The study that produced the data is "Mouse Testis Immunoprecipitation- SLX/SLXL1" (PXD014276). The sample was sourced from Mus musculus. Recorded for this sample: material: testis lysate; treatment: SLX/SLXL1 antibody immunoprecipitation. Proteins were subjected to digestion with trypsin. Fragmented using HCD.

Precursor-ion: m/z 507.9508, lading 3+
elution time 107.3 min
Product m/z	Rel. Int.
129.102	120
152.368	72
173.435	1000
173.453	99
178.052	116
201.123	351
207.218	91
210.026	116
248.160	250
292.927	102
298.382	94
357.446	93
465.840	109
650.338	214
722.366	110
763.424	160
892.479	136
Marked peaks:
248.16  y2
650.34  y6
763.42  y7
892.48  y8
129.10  y1-H2O
Rank 1: KSSLLTELSDSLTK [0.90]
Modified residues: none
Precursor mass error: +0.5 ppm
Matched intensity: 27%
Bonds covered: 4 of 13
Order taken from the database: K1-T6, S9-L12, T13-K14